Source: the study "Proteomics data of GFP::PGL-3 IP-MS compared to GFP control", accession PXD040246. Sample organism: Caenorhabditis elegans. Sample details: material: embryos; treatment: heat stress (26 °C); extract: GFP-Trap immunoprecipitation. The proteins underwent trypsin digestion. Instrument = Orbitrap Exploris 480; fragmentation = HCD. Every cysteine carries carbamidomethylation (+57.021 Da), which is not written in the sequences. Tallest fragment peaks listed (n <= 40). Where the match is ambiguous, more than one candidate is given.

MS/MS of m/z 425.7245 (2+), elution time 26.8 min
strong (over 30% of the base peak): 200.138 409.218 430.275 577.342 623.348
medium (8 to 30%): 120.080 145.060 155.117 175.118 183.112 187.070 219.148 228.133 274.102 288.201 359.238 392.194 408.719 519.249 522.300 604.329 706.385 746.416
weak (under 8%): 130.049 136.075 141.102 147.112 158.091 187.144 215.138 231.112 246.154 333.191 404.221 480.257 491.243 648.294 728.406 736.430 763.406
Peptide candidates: {"SGEFAALR": "very strong, 99%"}
Elemental formula: C37H59N11O12
Theoretical neutral mass: 849.4345 Da
Mass error: -0.0 ppm
Explained intensity: 34%
Cleavages seen: 7 of 7
Protein match: DUF155 domain-containing protein (CELE_ZK1010.2, G5EEZ0)
Position in protein: 256-263
Protein's organism: Caenorhabditis elegans
Neutral mass: 849.434 Da
What each peak is: F immonium (120.080); b2 (145.060); y1-NH3 (158.091); y1 (175.118); b3 (274.102); y2 (288.201); y3 (359.238); y4 (430.275); y5 (577.342); y6 (706.385); y7 (763.406)